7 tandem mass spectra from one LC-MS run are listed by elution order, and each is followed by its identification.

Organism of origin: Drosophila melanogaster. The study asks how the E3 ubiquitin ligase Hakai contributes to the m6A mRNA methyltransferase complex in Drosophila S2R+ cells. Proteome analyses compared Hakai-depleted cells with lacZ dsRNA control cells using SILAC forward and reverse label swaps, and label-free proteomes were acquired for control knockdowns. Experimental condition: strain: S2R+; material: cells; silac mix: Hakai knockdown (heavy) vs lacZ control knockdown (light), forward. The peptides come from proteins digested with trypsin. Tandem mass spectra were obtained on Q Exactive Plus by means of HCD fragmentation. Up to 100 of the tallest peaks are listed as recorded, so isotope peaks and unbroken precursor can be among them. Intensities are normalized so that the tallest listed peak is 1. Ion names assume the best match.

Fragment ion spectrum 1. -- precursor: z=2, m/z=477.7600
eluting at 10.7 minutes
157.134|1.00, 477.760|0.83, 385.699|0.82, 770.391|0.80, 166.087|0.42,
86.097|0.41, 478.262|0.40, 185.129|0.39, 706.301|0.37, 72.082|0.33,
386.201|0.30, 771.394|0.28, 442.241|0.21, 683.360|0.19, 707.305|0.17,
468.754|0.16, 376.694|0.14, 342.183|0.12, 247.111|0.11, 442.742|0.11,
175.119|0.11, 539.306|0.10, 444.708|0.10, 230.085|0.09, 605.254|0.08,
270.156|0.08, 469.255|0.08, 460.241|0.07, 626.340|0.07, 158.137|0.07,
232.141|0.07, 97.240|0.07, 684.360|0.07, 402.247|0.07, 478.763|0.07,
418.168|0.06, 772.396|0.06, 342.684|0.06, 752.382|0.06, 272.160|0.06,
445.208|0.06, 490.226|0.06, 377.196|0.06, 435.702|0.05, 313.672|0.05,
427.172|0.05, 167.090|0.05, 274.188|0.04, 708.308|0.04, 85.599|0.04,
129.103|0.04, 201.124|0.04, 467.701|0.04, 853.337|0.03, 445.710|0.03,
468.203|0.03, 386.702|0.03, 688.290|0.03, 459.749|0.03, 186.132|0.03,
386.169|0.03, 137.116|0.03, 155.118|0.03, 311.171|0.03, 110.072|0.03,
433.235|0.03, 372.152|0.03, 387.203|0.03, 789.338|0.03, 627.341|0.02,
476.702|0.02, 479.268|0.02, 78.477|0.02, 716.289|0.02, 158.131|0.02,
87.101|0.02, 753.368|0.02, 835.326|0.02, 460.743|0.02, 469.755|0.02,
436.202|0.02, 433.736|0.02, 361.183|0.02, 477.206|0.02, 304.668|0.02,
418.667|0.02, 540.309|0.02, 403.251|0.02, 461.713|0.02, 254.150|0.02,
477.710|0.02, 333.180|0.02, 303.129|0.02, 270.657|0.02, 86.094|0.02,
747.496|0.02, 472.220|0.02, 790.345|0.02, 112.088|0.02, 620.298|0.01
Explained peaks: 72.082 imm V, 86.097 imm L/I, 87.101 imm L/I 13C, 110.072 imm H, 112.088 imm R-17, 157.134 a(2), 158.137 a(2) 13C, 175.119 y(1), 185.129 b(2), 186.132 b(2) 13C, 201.124 internal-LS, 254.150 b(3)-18, 270.156 y(4)^2, 270.657 y(4)^2 13C, 272.160 b(3), 274.188 y(2), 304.668 y(5)-18^2, 311.171 b(4)-18, 313.672 y(5)^2, 333.180 y(6)-18^2, 342.183 y(6)^2, 342.684 y(6)^2 13C, 376.694 y(7)-18^2, 377.196 y(7)-18^2 13C, 385.699 y(7)^2, 386.201 y(7)^2 13C, 386.702 y(7)^2 13C2, 387.203 y(7)^2 13C3, 402.247 y(3), 403.251 y(3) 13C, 433.235 y(8)-18^2, 433.736 y(8)-18^2 13C, 442.241 y(8)^2, 442.742 y(8)^2 13C, 468.754 precursor-18^2, 469.255 precursor-18^2 13C, 469.755 precursor-18^2 13C2, 477.760 precursor^2, 478.262 precursor^2 13C, 478.763 precursor^2 13C2, 479.268 precursor^2 13C3, 539.306 y(4), 540.309 y(4) 13C, 626.340 y(5), 627.341 y(5) 13C, 683.360 y(6), 684.360 y(6) 13C, 752.382 y(7)-18, 753.368 y(7)-17, 770.391 y(7), 771.394 y(7) 13C, 772.396 y(7) 13C2
Top hit: ALSGSHQVR
Est. probability: 99%
PTMs: none; Chemical formula: C39H67N15O13; Mass error: +1.2 ppm; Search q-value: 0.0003; Precursor neutral mass: 953.505 Da; Stretches of unproven order: none
Probable co-eluting peptide: VM[Oxidation]TDEEGR (2+, m/z 476.71): 232.141 y(2), 247.111 b(2), 361.183 y(3), 490.226 y(4), 605.254 y(5), 706.301 y(6), 853.337 y(7)

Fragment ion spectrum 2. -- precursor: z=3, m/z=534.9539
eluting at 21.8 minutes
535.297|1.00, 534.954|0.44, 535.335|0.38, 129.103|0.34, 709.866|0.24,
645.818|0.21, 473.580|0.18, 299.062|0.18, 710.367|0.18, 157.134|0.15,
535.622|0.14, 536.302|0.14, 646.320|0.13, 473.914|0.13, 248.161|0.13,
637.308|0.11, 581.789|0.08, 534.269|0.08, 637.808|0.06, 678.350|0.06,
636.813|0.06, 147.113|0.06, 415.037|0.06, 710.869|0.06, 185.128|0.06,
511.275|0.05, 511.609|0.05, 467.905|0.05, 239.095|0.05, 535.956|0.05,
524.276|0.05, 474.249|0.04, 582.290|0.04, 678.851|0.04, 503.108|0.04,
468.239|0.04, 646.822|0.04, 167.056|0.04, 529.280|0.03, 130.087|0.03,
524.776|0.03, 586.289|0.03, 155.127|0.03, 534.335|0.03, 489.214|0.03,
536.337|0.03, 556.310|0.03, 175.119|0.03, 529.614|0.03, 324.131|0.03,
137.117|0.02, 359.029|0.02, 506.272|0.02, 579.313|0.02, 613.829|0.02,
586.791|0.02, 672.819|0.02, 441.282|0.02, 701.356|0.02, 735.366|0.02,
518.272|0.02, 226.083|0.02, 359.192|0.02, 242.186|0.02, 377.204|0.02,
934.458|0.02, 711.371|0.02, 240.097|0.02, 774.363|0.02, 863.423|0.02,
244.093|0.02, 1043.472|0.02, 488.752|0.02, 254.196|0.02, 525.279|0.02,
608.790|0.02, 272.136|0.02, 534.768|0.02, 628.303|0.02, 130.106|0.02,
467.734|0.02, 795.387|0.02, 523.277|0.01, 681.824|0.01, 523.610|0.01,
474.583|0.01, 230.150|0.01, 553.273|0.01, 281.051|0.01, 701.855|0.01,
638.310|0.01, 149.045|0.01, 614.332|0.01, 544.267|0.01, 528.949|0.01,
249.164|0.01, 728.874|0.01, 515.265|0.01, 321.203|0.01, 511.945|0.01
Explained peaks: 129.103 y(1)-18, 130.087 y(1)-17, 130.106 y(1)-18 13C, 147.113 y(1), 157.134 a(2), 185.128 b(2), 230.150 y(2)-18, 242.186 internal-LK, 244.093 internal-QD, 248.161 y(2), 249.164 y(2) 13C, 272.136 internal-RD, 359.192 y(3)-18, 377.204 y(3), 441.282 b(4), 467.734 y(8)^2, 473.580 y(12)^3, 473.914 y(12)^3 13C, 474.249 y(12)^3 13C2, 474.583 y(12)^3 13C3, 511.275 y(13)^3, 511.609 y(13)^3 13C, 511.945 y(13)^3 13C2, 524.276 y(9)^2, 524.776 y(9)^2 13C, 525.279 y(9)^2 13C2, 528.949 precursor-18^3, 529.280 precursor-17^3, 529.614 precursor-17^3 13C, 534.954 precursor^3, 556.310 b(5), 581.789 y(10)^2, 582.290 y(10)^2 13C, 613.829 b(11)^2, 614.332 b(11)^2 13C, 636.813 y(11)-18^2, 637.308 y(11)-17^2, 637.808 y(11)-17^2 13C, 638.310 y(11)-17^2 13C2, 645.818 y(11)^2, 646.320 y(11)^2 13C, 646.822 y(11)^2 13C2, 678.350 b(12)^2, 678.851 b(12)^2 13C, 701.356 y(12)-17^2, 701.855 y(12)-17^2 13C, 709.866 y(12)^2, 710.367 y(12)^2 13C, 710.869 y(12)^2 13C2, 711.371 y(12)^2 13C3, 728.874 b(13)^2, 735.366 y(6), 863.423 y(7), 934.458 y(8)
Top hit: ALKQDLAQSRDETK
Est. probability: 99%
PTMs: none; Chemical formula: C66H115N21O25; Mass error: +1.6 ppm; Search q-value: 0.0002; Precursor neutral mass: 1601.840 Da; Stretches of unproven order: S9-D11

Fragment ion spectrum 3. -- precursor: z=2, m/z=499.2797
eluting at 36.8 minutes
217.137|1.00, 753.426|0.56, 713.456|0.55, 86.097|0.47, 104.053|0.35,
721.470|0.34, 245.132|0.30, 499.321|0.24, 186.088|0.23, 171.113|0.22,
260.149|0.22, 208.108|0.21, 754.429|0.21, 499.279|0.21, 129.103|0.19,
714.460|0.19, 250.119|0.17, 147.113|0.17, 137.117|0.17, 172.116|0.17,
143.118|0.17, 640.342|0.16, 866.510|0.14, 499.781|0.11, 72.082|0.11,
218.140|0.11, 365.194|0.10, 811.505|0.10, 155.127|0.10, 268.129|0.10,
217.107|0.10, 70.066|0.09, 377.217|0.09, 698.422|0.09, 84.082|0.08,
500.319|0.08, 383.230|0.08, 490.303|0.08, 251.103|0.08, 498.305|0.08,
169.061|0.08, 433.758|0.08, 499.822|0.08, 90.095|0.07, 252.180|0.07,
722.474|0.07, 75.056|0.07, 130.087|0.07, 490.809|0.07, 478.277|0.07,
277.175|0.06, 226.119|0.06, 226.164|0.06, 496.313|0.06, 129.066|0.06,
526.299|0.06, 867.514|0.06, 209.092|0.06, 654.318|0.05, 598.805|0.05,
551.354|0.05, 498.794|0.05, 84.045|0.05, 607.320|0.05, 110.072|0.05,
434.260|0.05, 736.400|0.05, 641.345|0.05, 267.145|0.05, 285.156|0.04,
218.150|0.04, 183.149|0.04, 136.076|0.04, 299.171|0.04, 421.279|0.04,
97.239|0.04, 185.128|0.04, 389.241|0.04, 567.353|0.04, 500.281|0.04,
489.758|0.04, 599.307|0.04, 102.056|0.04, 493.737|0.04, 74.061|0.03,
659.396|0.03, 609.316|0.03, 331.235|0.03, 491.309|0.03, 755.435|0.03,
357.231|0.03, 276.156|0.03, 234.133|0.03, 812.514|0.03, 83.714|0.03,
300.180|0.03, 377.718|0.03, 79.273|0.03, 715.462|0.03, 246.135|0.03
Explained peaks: 84.045 imm E-18, 84.082 imm K-17, 86.097 imm L/I, 102.056 imm E, 104.053 imm M, 110.072 imm H, 129.103 y(1)-18, 130.087 y(1)-17, 147.113 y(1), 217.137 a(2), 218.140 a(2) 13C, 245.132 b(2), 246.135 b(2) 13C, 276.156 y(2), 365.194 internal-INH, 377.217 y(6)^2, 377.718 y(6)^2 13C, 389.241 y(3), 433.758 y(7)^2, 434.260 y(7)^2 13C, 478.277 internal-IINH, 499.279 precursor^2, 499.781 precursor^2 13C, 500.281 precursor^2 13C2, 526.299 y(4), 609.316 b(5), 640.342 y(5), 641.345 y(5) 13C, 736.400 y(6)-17, 753.426 y(6), 754.429 y(6) 13C, 755.435 y(6) 13C2, 866.510 y(7), 867.514 y(7) 13C
Top hit: MIINHIEK
Est. probability: 99%
PTMs: none; Chemical formula: C44H76N12O12S; Mass error: +2.2 ppm; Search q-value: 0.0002; Precursor neutral mass: 996.545 Da; Stretches of unproven order: none

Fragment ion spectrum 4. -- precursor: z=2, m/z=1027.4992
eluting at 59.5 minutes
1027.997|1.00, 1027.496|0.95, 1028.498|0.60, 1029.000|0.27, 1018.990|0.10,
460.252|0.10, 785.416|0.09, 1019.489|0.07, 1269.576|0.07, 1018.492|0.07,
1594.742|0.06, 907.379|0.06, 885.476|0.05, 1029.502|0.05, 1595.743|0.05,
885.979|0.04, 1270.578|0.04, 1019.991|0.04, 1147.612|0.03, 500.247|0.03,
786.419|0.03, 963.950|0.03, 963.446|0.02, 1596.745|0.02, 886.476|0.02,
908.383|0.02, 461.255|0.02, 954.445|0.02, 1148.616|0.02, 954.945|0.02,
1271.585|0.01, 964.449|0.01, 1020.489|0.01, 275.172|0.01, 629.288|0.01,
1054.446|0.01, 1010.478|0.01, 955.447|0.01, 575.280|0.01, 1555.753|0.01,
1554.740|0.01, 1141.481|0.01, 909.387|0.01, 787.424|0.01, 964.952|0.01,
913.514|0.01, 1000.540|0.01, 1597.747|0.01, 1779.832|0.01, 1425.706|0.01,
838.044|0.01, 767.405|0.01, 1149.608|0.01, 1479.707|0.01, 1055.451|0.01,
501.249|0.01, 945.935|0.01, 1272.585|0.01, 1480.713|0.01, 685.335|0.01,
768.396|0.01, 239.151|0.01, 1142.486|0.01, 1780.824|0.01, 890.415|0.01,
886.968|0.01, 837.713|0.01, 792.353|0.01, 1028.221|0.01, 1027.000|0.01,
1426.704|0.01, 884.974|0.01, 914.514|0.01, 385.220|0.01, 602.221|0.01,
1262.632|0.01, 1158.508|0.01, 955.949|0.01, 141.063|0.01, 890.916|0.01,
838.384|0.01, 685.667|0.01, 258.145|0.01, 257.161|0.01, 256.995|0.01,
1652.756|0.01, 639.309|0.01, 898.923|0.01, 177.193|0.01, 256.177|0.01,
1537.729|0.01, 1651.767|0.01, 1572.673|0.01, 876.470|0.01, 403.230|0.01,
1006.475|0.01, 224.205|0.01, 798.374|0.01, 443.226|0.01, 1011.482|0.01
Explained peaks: 239.151 b(2)-17, 256.177 b(2), 257.161 y(2)-18, 258.145 y(2)-17, 275.172 y(2), 385.220 b(3), 403.230 y(3), 443.226 y(4)-17, 460.252 y(4), 461.255 y(4) 13C, 500.247 b(4), 501.249 b(4) 13C, 575.280 y(5), 629.288 b(5), 639.309 internal-PLDGQQ, 767.405 y(7)-18, 768.396 y(7)-17, 785.416 y(7), 786.419 y(7) 13C, 787.424 y(7) 13C2, 792.353 b(6), 890.415 b(15)^2, 890.916 b(15)^2 13C, 907.379 b(7), 908.383 b(7) 13C, 909.387 b(7) 13C2, 913.514 y(8), 914.514 y(8) 13C, 945.935 b(16)-17^2, 954.445 b(16)^2, 954.945 b(16)^2 13C, 955.447 b(16)^2 13C2, 955.949 b(16)^2 13C3, 1000.540 y(9), 1018.492 precursor-18^2, 1018.990 precursor-17^2, 1019.489 precursor-17^2 13C, 1019.991 precursor-17^2 13C2, 1020.489 precursor-17^2 13C3, 1027.496 precursor^2, 1027.997 precursor^2 13C, 1028.498 precursor^2 13C2, 1029.000 precursor^2 13C3, 1054.446 b(8), 1055.451 b(8) 13C, 1141.481 b(9), 1142.486 b(9) 13C, 1147.612 y(10), 1148.616 y(10) 13C, 1262.632 y(11), 1269.576 b(10), 1270.578 b(10) 13C, 1271.585 b(10) 13C2, 1272.585 b(10) 13C3, 1425.706 y(12), 1426.704 y(12) 13C, 1479.707 b(12), 1480.713 b(12) 13C, 1537.729 y(13)-17, 1554.740 y(13), 1555.753 y(13) 13C, 1594.742 b(13), 1595.743 b(13) 13C, 1596.745 b(13) 13C2, 1597.747 b(13) 13C3, 1651.767 b(14), 1779.832 b(15), 1780.824 b(15) 13C
Top hit: VREDEYDFSKPLDGQQK
Est. probability: 99%
PTMs: none; Chemical formula: C89H136N24O32; Mass error: +4.2 ppm; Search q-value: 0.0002; Precursor neutral mass: 2052.984 Da; Stretches of unproven order: V1-R2, P11-L12

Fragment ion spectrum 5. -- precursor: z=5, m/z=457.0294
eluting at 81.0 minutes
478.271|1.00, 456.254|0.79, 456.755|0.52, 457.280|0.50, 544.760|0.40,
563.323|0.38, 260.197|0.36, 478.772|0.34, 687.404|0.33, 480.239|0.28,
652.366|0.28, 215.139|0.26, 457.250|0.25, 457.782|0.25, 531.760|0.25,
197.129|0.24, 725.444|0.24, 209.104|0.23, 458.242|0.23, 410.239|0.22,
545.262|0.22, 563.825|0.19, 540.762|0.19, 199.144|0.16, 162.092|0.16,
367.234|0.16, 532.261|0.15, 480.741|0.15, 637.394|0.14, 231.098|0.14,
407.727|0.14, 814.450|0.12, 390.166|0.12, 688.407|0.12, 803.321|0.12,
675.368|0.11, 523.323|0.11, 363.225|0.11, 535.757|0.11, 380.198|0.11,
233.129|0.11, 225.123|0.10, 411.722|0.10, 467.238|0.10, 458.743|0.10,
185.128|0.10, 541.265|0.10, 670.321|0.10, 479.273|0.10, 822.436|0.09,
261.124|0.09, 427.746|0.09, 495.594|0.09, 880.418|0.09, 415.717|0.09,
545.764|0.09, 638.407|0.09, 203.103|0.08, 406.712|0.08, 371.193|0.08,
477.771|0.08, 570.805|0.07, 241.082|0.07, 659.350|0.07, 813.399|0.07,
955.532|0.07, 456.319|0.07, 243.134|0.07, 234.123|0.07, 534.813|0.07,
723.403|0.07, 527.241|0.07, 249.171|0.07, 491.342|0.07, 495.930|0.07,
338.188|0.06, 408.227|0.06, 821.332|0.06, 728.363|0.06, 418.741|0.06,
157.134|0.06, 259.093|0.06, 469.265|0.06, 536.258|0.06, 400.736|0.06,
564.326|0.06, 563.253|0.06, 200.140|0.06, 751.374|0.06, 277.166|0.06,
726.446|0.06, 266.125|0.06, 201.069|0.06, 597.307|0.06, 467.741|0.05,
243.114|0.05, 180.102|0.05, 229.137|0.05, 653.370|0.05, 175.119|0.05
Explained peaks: 209.104 b(2), 260.197 y(2), 266.125 b(3), 338.188 y(6)^2, 371.193 b(8)-18^2, 380.198 b(8)^2, 406.712 b(9)-18^2, 411.722 y(7)^2, 415.717 b(9)^2, 467.238 y(8)-18^2, 467.741 y(8)-18^2 13C, 480.239 b(10)^2, 480.741 b(10)^2 13C, 531.760 y(9)-18^2, 532.261 y(9)-18^2 13C, 535.757 b(11)-18^2, 536.258 b(11)-18^2 13C, 540.762 y(9)^2, 541.265 y(9)^2 13C, 544.760 b(11)^2, 545.262 b(11)^2 13C, 545.764 b(11)^2 13C2, 597.307 y(10)^2, 675.368 y(6), 822.436 y(7)
Top hit: AHGIGVHSAEEIEEFGKDDLK
Est. probability: 99%
PTMs: none; Chemical formula: C99H153N27O35; Mass error: +3.7 ppm; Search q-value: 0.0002; Precursor neutral mass: 2280.111 Da; Stretches of unproven order: A1-H2, I4-S8, G16-D19, L20-K21

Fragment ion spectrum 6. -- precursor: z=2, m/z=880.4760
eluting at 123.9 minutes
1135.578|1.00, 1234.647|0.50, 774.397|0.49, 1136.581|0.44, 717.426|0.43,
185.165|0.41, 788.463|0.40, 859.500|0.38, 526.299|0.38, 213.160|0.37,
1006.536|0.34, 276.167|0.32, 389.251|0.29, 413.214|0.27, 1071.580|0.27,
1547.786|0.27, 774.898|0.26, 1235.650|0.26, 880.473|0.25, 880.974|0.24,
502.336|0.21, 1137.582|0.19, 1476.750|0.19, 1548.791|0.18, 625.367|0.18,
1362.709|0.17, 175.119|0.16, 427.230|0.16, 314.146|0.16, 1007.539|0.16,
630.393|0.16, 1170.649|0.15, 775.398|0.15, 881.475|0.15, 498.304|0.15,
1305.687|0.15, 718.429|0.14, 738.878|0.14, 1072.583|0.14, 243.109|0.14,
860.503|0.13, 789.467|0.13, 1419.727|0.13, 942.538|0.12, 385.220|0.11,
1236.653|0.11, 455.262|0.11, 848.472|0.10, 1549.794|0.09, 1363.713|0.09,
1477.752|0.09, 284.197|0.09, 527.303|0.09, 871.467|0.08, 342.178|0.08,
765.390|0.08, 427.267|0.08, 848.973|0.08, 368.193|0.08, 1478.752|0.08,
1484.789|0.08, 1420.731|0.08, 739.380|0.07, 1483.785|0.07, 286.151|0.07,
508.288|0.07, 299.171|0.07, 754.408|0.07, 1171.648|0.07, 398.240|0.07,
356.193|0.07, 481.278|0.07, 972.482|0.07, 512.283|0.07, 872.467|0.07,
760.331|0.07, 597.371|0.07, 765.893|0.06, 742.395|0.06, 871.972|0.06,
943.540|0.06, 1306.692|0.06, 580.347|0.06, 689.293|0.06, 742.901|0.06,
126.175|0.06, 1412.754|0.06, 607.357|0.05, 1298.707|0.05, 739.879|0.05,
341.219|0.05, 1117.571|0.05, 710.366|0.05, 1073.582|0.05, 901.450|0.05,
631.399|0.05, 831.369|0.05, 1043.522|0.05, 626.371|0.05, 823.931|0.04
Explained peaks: 175.119 y(1), 185.165 a(2), 213.160 b(2), 243.109 internal-AGGG, 276.167 y(2), 284.197 b(3), 341.219 b(4), 389.251 y(3), 398.240 b(5), 427.267 a(6), 455.262 b(6), 498.304 a(7), 502.336 y(4), 508.288 b(7)-18, 526.299 b(7), 527.303 b(7) 13C, 597.371 a(8), 607.357 b(8)-18, 625.367 b(8), 626.371 b(8) 13C, 630.393 y(5), 631.399 y(5) 13C, 710.366 y(14)^2, 717.426 y(6), 718.429 y(6) 13C, 738.878 y(15)^2, 739.380 y(15)^2 13C, 739.879 y(15)^2 13C2, 742.395 y(16)-64^2, 742.901 y(16)-64^2 13C, 754.408 b(9), 765.390 y(16)-18^2, 765.893 y(16)-18^2 13C, 774.397 y(16)^2, 774.898 y(16)^2 13C, 775.398 y(16)^2 13C2, 788.463 y(7), 789.467 y(7) 13C, 823.931 y(17)^2, 848.472 precursor-64^2, 848.973 precursor-64^2 13C, 859.500 y(8), 860.503 y(8) 13C, 871.467 precursor-18^2, 871.972 precursor-18^2 13C, 872.467 precursor-18^2 13C2, 880.473 precursor^2, 880.974 precursor^2 13C, 881.475 precursor^2 13C2, 901.450 b(10), 942.538 y(9)-64, 943.540 y(9)-64 13C, 972.482 b(11), 1006.536 y(9), 1007.539 y(9) 13C, 1043.522 b(12), 1071.580 y(10)-64, 1072.583 y(10)-64 13C, 1073.582 y(10)-64 13C2, 1117.571 y(10)-18, 1135.578 y(10), 1136.581 y(10) 13C, 1137.582 y(10) 13C2, 1170.649 y(11)-64, 1171.648 y(11)-64 13C, 1234.647 y(11), 1235.650 y(11) 13C, 1236.653 y(11) 13C2, 1298.707 y(13)-64, 1305.687 y(12), 1306.692 y(12) 13C, 1362.709 y(13), 1363.713 y(13) 13C, 1412.754 y(15)-64, 1419.727 y(14), 1420.731 y(14) 13C, 1476.750 y(15), 1477.752 y(15) 13C, 1478.752 y(15) 13C2, 1483.785 y(16)-64, 1484.789 b(16), 1547.786 y(16), 1548.791 y(16) 13C, 1549.794 y(16) 13C2
Top hit: LVAGGGAVEM[Oxidation]AASQLLTR
Est. probability: 99%
PTMs: oxidation on M10; Chemical formula: C74H130N22O25S; Mass error: +4.3 ppm; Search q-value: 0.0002; Precursor neutral mass: 1758.937 Da; Stretches of unproven order: none

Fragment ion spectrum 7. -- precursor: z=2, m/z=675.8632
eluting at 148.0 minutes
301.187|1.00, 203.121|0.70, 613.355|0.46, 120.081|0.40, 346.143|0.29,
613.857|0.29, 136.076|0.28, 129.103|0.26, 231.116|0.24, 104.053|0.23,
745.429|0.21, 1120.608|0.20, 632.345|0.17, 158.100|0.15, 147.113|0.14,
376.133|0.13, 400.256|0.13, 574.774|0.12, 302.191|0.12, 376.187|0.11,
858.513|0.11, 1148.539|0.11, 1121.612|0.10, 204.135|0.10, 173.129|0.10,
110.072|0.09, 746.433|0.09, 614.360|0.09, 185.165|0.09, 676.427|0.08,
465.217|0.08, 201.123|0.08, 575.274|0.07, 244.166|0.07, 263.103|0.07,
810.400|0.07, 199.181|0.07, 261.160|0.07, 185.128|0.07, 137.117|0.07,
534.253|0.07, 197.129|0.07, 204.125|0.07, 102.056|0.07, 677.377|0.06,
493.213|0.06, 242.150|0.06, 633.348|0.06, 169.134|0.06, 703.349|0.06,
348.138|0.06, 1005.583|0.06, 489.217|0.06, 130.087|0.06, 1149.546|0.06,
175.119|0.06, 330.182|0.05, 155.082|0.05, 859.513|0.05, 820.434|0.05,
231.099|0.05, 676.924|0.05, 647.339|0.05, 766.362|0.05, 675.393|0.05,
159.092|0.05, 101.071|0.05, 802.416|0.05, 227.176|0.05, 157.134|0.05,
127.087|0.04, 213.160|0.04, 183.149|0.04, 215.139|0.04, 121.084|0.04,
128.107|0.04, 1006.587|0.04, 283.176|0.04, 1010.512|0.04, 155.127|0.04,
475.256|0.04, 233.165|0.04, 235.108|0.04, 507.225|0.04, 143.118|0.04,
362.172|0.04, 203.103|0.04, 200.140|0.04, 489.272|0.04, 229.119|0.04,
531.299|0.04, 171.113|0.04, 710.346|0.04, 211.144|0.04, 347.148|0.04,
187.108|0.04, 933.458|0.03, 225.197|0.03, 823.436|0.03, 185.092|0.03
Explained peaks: 104.053 imm M, 120.081 imm F, 121.084 imm F 13C, 127.087 internal-PG-28, 129.103 y(1)-18, 130.087 y(1)-17, 147.113 y(1), 155.082 internal-PG, 169.134 internal-VP-28, 187.108 y(2)-17, 197.129 internal-VP, 199.181 internal-LL-28, 203.121 a(2), 204.125 a(2) 13C, 204.135 y(2), 215.139 internal-LT, 227.176 internal-LL, 231.116 b(2), 233.165 internal-FL-28, 235.108 internal-DF-28, 261.160 internal-FL, 263.103 internal-DF, 283.176 y(3)-18, 301.187 y(3), 302.191 y(3) 13C, 346.143 b(3), 347.148 b(3) 13C, 362.172 internal-VDF, 376.187 internal-DFL, 400.256 y(4), 465.217 a(4), 475.256 internal-VDFL, 489.272 internal-DFLL, 493.213 b(4), 531.299 y(5), 632.345 y(6), 633.348 y(6) 13C, 745.429 y(7), 746.433 y(7) 13C, 802.416 b(7)-18, 820.434 b(7), 858.513 y(8), 859.513 y(8) 13C, 933.458 b(8)-18, 1005.583 y(9), 1006.587 y(9) 13C, 1120.608 y(10), 1121.612 y(10) 13C
Top hit: MVDFLLTMVPGK
Est. probability: 99%
PTMs: none; Chemical formula: C62H103N13O16S2; Mass error: +2.3 ppm; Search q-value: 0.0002; Precursor neutral mass: 1349.712 Da; Stretches of unproven order: M1-V2